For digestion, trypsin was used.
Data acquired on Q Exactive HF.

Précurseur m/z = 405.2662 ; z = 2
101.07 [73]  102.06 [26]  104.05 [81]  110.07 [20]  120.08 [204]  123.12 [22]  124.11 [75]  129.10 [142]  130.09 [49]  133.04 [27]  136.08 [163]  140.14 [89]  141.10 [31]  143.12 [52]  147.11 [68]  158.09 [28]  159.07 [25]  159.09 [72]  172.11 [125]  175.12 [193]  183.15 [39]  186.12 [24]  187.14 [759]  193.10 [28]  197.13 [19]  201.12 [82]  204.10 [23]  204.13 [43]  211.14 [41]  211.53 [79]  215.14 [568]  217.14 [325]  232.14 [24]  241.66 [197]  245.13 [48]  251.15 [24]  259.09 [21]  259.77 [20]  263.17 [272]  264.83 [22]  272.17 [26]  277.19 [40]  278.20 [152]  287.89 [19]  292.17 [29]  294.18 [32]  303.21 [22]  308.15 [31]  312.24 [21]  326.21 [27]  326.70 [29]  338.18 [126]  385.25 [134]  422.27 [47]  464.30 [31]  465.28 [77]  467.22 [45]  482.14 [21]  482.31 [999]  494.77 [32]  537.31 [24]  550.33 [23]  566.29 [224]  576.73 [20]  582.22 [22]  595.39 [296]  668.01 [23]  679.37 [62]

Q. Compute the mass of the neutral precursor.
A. 808.518 Da, found by subtracting 1.00728 from the m/z and multiplying the difference by 2.

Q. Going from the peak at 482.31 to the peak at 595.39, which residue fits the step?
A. gap=113.08; residue=leucine or isoleucine (L/I); residue mass=113.08

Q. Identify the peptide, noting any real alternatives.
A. TLLPPIR
Probability: 85%
Other candidates: TLIPPLR 10%
The sequence fits with Ile and with Leu.

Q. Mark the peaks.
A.
158.09,y1-17
175.12,y1
183.15,LP-28 internal
187.14,a2
197.13,b2-18
211.14,LP internal
215.14,b2
241.66,y4^2
385.25,y3
464.30,y4-18
465.28,y4-17
482.31,y4
595.39,y5